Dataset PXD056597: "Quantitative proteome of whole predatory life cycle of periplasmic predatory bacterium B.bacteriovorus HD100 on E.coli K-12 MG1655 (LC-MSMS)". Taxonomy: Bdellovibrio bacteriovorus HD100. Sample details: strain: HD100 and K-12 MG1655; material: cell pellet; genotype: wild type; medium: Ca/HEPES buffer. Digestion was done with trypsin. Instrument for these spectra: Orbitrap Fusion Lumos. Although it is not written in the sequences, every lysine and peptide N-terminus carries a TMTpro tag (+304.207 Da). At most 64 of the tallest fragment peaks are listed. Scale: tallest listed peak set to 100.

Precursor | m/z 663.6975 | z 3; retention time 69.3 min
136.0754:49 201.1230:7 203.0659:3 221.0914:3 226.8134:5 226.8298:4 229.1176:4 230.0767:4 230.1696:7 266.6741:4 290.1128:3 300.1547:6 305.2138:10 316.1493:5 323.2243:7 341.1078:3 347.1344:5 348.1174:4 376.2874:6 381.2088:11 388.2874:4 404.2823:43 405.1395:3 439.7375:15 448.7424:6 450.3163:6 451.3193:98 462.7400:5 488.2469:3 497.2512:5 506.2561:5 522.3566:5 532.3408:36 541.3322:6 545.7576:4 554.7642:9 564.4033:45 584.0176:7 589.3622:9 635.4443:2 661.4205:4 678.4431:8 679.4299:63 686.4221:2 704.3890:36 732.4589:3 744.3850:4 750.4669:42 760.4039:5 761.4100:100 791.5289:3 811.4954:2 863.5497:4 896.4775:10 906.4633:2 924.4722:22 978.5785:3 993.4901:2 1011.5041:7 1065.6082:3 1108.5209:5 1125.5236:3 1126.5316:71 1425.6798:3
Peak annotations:
451.32 y1 +K
564.40 y2 +L
679.43 y3 +D
750.47 y4 +A
863.55 y5 +L
978.58 y6 +D
1065.61 y7 +S
404.28 b1 +V
532.34 b2 +Q
589.36 b3 +G
704.39 b4 +D
761.41 b5 +G
924.47 b6 +Y
1011.50 b7 +S
1126.53 b8 +D
1425.68 b11 +LAD
661.42 y3-H2O
732.46 y4-H2O
744.39 b5-NH3
906.46 b6-H2O
993.49 b7-H2O
1108.52 b8-H2O
376.29 a1
896.48 a6
201.12 internal DL-CO
203.07 internal SD
221.09 internal GY
229.12 internal DL
230.08 internal GDG
300.15 internal DLA
316.15 internal SDL
136.08 immonium Y
305.21 intact tag
Best hit: VQGDGYSDLADLK
Certainty: 99%
Alternatives: nothing close
Modifications: only the fixed ones | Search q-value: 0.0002 | From protein: Uncharacterized protein (Bd2927, Q6MJ56) | Position in protein: 228-240 | Measured neutral mass: 1988.071 Da